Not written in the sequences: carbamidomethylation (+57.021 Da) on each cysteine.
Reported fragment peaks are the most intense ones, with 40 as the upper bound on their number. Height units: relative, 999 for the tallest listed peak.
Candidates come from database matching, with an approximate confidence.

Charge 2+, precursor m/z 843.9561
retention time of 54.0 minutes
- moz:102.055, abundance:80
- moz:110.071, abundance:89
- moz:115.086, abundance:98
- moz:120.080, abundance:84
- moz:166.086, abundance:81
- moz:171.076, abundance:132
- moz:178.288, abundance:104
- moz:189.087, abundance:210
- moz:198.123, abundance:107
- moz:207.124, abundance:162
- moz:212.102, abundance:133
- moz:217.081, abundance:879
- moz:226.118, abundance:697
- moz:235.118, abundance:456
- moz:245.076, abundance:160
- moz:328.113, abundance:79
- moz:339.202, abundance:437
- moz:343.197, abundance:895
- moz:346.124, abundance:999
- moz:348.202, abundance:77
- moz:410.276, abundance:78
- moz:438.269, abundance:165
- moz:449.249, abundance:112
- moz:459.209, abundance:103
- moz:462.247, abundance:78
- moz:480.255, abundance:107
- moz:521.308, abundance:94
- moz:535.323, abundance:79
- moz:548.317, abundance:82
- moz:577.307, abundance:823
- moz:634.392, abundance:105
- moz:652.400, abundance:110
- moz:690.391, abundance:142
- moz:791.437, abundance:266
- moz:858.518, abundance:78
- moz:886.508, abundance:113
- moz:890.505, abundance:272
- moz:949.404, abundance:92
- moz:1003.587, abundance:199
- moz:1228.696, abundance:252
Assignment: TDELPQLVTLPHPNL
Estimated confidence: near certain
Modified residues: none
Theoretical neutral mass: 1685.8988 Da
Precursor mass error: -0.7 ppm
Intensity explained: 87%
From protein: Fibronectin (FN1, P02751)
Location: 2082-2096
Species: Homo sapiens
Precursor neutral mass: 1685.898 Da
Order not fixed by the main ion series: T1-D2, P5-Q6, P13-L15
Assigned peaks: 346.124 [b3], 343.197 [y3], 217.081 [b2], 577.307 [y5], 226.118 [PQ internal], 235.118 [PH internal], 339.202 [LPQ internal], 890.505 [y8], 791.437 [y7], 1228.696 [y11], 189.087 [a2], 1003.587 [y9], 438.269 [PQLV internal], 207.124 [PH-CO internal], 245.076 [DE internal], 690.391 [y6], 212.102 [PN internal], 449.249 [TLPH internal], 652.400 [PQLVTL internal], 198.123 [PQ-CO internal], 480.255 [y4], 459.209 [b4], 110.071 [H immonium], 102.055 [E immonium], 328.113 [b3-H2O], 462.247 [y4-H2O], 348.202 [LPH internal]

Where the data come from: Derived from Homo sapiens. Conditions of this sample: material: conditioned medium; strain: leader subpopulation. Enzymatic digestion was performed using trypsin. Acquired on Thermo Orbitrap Fusion Lumos Tribrid with HCD.